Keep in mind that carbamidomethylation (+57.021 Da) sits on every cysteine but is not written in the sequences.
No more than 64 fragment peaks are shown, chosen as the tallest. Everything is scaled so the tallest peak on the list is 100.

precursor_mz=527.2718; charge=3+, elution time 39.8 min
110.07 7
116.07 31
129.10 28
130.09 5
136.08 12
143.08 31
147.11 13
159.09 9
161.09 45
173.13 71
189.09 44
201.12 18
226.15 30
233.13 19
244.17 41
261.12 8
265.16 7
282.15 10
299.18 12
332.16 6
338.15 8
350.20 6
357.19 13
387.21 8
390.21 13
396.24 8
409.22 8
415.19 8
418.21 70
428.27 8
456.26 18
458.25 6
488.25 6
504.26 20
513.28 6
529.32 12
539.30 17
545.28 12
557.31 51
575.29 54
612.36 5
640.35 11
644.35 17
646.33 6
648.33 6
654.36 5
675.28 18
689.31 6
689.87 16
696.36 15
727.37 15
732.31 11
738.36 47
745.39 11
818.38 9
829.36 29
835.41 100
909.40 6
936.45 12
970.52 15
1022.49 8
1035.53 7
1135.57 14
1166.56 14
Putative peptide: (carb)-NKKMVTPYANGWK [almost certain, 98%]
Elemental formula: C71H110N20O19S
Cleavages seen: 9 of 12
Protein: RNA binding protein fox-1 homolog 2 (RBFOX2, O43251)
Protein's organism: Homo sapiens
Stretches of unproven order: N1-K3, G11-W12
Marked peaks:
* 147.11 = y1
* 390.21 = y3
* 504.26 = y4
* 575.29 = y5
* 738.36 = y6
* 835.41 = y7
* 418.21 = y7(2+)
* 936.45 = y8
* 1035.53 = y9
* 1166.56 = y10
* 644.35 = b5
* 129.10 = y1-18
* 130.09 = y1-17
* 818.38 = y7-17
* 396.24 = b3-18
* 332.16 = MVT internal
* 689.31 = PYANGW internal
* 136.08 = immonium Y
* 159.09 = immonium W

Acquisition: Sampled organism(s): Homo sapiens. These are HCD spectra.